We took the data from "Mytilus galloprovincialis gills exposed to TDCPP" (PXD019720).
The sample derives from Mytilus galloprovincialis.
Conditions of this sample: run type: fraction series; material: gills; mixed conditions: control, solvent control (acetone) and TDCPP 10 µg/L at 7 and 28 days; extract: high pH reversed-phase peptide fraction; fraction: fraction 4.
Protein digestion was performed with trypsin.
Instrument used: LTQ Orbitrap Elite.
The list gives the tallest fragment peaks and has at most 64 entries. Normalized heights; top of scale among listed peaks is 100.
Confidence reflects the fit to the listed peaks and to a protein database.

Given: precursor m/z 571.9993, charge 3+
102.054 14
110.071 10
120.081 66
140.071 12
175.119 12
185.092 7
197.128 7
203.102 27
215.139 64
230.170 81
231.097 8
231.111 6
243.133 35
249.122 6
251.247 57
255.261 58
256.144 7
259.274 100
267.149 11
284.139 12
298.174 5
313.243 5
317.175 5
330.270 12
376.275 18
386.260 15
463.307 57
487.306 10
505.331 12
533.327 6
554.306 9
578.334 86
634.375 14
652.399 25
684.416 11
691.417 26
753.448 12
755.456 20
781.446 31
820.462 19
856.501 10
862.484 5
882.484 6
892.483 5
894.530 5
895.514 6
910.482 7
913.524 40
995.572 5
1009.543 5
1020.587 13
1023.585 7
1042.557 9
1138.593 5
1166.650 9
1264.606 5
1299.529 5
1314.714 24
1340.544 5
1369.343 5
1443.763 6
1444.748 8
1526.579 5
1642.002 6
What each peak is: {"y1 +K[+229.1629]": 376.275, "y2 +S": 463.307, "y3 +D": 578.334, "y4 +I": 691.417, "y5 +E": 820.462, "b2 +IE": 243.133, "b5 +FFK[+229.1629]": 894.530, "a2": 215.139, "internal FK[+229.1629]E": 634.375, "internal FFK[+229.1629]": 652.399, "internal EFFK[+229.1629]": 781.446, "immonium E": 102.054, "immonium F": 120.081, "cleaved tag": 230.170}
Rank 1: IEFFK[+229.1629]EIDSK[+229.1629]
Confidence: very strong
Alternative assignments: none found
PTMs: a TMT 6/10/11-plex tag on K5 and a TMT 6/10/11-plex tag on K10 | Mass error: +0.4 ppm | Backbone bonds with an ion: 6 of 9 | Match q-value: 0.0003 | From protein: Cytosolic prostaglandin-E synthase (MGAL_10B034793, A0A8B6CE94) | Measured neutral mass: 1712.976 Da | Residues whose order the peaks leave open: I1-E2, F3-K5